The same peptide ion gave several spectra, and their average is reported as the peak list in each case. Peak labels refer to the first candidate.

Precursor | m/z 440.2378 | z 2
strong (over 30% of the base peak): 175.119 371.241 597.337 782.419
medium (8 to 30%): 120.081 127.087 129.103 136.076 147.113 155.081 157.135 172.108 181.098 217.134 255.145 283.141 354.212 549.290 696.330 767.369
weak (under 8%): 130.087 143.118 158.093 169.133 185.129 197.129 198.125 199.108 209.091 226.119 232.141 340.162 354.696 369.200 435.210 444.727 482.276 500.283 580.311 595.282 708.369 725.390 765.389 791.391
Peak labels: y1 +R = 175.12, y3 +PV = 371.24, y4 +E = 500.28, y5 +P = 597.34, y6 +Q = 725.39, y7 +G = 782.42, b2 +PG = 155.08, b3 +Q = 283.14, y1-NH3 = 158.09, y3-NH3 = 354.21, y4-H2O = 482.28, y5-NH3 = 580.31, y6-NH3 = 708.37, y7-NH3 = 765.39, a2 = 127.09, a3 = 255.15, PV-CO internal = 169.13, PV internal = 197.13, QP-CO internal = 198.13, QP internal = 226.12
Matches:
  PGQPEPVR, probability 99%
Elemental formula: C38H62N12O12; Share of listed intensity explained: 66%; Bond coverage: 6 of 7; Protein match: LPS-assembly protein LptD (lptD, P31554); Species: Escherichia coli; Residues whose order the peaks leave open: P6-V7

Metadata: Organism of origin: Escherichia coli. Fragmentation was done with HCD.